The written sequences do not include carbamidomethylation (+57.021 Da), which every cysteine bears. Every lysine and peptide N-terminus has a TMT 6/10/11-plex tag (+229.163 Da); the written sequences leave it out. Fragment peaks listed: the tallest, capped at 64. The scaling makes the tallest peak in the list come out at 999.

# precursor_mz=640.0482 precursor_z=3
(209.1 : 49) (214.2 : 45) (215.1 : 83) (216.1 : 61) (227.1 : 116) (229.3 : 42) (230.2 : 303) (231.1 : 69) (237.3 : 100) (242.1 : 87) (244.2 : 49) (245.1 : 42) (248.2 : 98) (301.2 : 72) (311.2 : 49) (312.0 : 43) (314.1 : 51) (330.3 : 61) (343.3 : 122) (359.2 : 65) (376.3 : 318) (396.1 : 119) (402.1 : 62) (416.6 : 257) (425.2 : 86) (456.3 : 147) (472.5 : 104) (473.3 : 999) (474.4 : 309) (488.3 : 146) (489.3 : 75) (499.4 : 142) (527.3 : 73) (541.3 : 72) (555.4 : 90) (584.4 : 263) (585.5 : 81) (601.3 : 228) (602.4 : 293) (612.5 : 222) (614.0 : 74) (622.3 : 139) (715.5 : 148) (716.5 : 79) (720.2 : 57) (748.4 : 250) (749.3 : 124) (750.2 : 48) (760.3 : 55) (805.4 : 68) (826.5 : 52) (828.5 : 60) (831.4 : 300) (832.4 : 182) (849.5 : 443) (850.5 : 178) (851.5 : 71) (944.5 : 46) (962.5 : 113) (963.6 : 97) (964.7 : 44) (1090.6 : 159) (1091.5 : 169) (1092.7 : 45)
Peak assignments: 376.3: y1 +K, 473.3: y2 +P, 237.3: y2^2, 602.4: y3 +E, 715.5: y4 +I, 828.5: y5 +L, 488.3: b2 +EE, 601.3: b3 +L, 748.4: b4 +F, 849.5: b5 +T, 962.5: b6 +L, 1090.6: b7 +Q, 456.3: y2-17, 584.4: y3-18, 831.4: b5-18, 944.5: b6-18, 474.4: y2 13C, 585.5: y3-18 13C, 716.5: y4 13C, 749.3: b4 13C, 832.4: b5-18 13C, 850.5: b5 13C
Proposed peptide: EELFTLQLIEPK
P(correct): 99%
Chemical formula: C84[13C]8H150N16[15N]2O25
Calculated monoisotopic mass: 1917.1229 Da
Precursor mass error: -0.0 ppm
Explained intensity: 57%
Bond coverage: 10 of 11
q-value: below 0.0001
Taxon: Mus musculus

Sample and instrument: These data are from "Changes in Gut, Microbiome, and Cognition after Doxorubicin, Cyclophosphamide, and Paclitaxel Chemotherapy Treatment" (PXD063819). Material from Mus musculus was analysed. Digest: trypsin. Run on Orbitrap Eclipse. Fragments were measured at unit resolution, so match them within 0.5 m/z.